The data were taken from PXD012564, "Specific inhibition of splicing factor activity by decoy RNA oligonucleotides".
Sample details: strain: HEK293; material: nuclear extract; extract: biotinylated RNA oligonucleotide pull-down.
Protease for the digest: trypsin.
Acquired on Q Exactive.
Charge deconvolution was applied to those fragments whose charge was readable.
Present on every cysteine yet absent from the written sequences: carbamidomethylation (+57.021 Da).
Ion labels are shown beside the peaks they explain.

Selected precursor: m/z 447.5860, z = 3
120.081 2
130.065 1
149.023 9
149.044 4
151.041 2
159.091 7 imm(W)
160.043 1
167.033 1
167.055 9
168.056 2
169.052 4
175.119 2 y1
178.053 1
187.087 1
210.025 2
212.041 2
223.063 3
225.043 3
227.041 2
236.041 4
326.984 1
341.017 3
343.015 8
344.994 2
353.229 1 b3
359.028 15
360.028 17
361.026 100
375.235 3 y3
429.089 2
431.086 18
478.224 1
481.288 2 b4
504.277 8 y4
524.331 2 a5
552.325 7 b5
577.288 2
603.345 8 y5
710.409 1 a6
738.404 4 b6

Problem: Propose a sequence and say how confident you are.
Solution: RPVQAWVESLR (prob. 99%)

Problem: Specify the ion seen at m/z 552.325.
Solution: m/z 552.325 is b5: the first 5 residues (RPVQA), charge 1+.

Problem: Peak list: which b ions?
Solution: b3, b4, b5 and b6.

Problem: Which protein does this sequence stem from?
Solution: Large ribosomal subunit protein uL4m (MRPL4, Q9BYD3), residues 60 to 70.